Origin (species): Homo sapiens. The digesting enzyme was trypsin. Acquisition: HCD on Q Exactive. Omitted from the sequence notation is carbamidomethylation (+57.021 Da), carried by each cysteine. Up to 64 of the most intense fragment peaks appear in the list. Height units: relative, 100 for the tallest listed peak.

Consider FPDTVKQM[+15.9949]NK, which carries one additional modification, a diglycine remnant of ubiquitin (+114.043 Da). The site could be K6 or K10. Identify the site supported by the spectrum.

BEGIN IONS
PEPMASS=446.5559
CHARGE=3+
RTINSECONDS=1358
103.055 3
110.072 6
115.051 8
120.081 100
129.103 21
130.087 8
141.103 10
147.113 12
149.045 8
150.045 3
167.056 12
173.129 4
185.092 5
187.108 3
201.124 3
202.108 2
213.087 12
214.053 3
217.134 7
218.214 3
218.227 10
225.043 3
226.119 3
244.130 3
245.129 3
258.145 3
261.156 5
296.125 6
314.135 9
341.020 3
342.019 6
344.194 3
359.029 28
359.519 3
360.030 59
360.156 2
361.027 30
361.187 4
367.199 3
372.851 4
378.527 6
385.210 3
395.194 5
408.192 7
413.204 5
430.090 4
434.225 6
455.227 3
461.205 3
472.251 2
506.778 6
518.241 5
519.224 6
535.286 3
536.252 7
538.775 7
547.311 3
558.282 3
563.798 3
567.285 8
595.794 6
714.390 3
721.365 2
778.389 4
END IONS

Looking at y1+ at 147.113, y3+ at 408.192 and y4+ at 536.252, the match is with K6, not with K10. K6 carries the modification: FPDTVK[+114.0429]QM[+15.9949]NK.

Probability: 99%
Peak labels: 120.08 immonium F; 129.10 y1-H2O+; 147.11 y1+; 314.14 internal PDT; 130.09 y1-NH3+; 408.19 y3+; 536.25 y4+; 217.13 a2+; 595.79 y9++; 519.22 y4-NH3+; 296.13 internal PDT-H2O; 261.16 y2+; 518.24 y4-H2O+; 413.20 internal PDTV; 778.39 y5+; 461.21 b4+; 245.13 b2+; 563.80 y9-CH4SO++; 344.19 y3-CH4SO+; 244.13 y2-NH3+; 714.39 y5-CH4SO+; 360.16 b3+; 472.25 y4-CH4SO+